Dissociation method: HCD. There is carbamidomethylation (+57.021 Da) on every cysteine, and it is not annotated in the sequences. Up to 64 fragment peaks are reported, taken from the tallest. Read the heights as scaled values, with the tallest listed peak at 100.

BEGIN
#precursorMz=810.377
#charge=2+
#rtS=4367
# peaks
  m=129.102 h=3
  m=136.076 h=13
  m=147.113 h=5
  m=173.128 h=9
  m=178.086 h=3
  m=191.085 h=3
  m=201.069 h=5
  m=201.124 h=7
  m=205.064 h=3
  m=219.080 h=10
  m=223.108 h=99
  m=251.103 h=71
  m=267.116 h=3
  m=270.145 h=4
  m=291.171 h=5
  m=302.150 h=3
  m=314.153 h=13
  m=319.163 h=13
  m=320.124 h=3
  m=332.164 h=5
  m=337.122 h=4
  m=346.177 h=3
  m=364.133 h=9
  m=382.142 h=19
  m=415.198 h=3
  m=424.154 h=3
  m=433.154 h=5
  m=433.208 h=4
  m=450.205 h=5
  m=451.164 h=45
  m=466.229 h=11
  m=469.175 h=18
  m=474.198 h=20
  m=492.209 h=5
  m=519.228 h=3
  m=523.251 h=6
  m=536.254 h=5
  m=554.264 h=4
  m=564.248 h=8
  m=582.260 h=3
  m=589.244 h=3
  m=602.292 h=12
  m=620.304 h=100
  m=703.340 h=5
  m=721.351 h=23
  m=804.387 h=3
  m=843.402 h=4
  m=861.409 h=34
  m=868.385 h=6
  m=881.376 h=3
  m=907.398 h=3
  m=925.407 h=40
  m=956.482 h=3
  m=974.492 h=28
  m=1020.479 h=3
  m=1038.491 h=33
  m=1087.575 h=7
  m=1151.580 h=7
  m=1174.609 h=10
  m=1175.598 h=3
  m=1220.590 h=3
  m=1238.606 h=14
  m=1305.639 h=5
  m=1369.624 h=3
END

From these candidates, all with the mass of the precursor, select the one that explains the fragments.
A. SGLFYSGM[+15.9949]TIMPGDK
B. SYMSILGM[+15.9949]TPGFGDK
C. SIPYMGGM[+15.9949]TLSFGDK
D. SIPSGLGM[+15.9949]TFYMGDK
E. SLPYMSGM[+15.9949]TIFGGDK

It is B, SYMSILGM[+15.9949]TPGFGDK. Ion matches (b and y): 2 for A, 15 for B, 4 for C, 4 for D and 4 for E.

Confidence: 0.99
Annotation: 129.10 is y1-H2O, 136.08 is immonium Y, 147.11 is y1, 173.13 is internal SI-CO, 191.09 is internal MS-CO, 201.07 is internal MS-H2O, 201.12 is internal SI, 205.06 is internal GM[+15.9949], 219.08 is internal MS, 223.11 is a2, 251.10 is b2, 302.15 is internal PGF, 314.15 is internal MSI-H2O, 319.16 is y3, 320.12 is internal FGD, 332.16 is internal MSI, 364.13 is b3-H2O, 382.14 is b3, 451.16 is b4-H2O, 466.23 is y4, 469.18 is b4, 474.20 is internal PGFGD, 523.25 is y5, 554.26 is a5, 564.25 is b5-H2O, 582.26 is b5, 602.29 is y6-H2O, 620.30 is y6, 703.34 is y7-H2O, 721.35 is y7, 804.39 is y8-CH4SO, 861.41 is y9-CH4SO, 868.39 is y8, 907.40 is y9-H2O, 925.41 is y9, 974.49 is y10-CH4SO, 1020.48 is y10-H2O, 1038.49 is y10, 1087.58 is y11-CH4SO, 1151.58 is y11, 1174.61 is y12-CH4SO, 1220.59 is y12-H2O, 1238.61 is y12